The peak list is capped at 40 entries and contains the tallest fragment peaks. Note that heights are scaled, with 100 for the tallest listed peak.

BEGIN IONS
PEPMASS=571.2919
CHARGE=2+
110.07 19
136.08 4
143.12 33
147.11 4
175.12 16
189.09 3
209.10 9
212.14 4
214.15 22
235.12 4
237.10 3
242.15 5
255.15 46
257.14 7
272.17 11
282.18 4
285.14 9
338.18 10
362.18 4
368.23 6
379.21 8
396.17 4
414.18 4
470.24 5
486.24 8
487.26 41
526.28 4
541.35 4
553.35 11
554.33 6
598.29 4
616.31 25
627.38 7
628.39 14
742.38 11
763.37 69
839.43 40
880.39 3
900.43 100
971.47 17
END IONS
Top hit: (cam)-LAHFEPSQR
P(correct): 0.85
Modifications: carbamidomethylation on the N-terminus
Elemental formula: C50H76N16O15
Calculated mass: 1140.5676 Da
Share of listed intensity explained: 67%
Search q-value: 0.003
Protein match: ATP-dependent RNA helicase A (Dhx9, O70133)
Protein positions: 317-325
Protein's organism: Mus musculus
Precursor neutral mass: 1140.569 Da
Order not shown by the fragments: P6-Q8
Labelled peaks: y1 = 175.12 | y4 = 487.26 | y5 = 616.31 | y6 = 763.37 | y7 = 900.43 | y8 = 971.47 | y8++ = 486.24 | b2 = 242.15 | b3 = 379.21 | b4 = 526.28 | y4-NH3 = 470.24 | y5-H2O = 598.29 | a1 = 143.12 | a2 = 214.15 | internal AH = 209.10 | internal HF-CO = 257.14 | internal HF = 285.14 | internal HFE-H2O = 396.17 | internal HFE = 414.18 | H immonium = 110.07

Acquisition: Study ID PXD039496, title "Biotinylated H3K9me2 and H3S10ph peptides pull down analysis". Species: Mus musculus. Peptides were generated by digestion with trypsin. Data were collected on Orbitrap Fusion Lumos. Peaks come from MaxQuant's processed lists, in which most multiply charged fragments are given as 1+.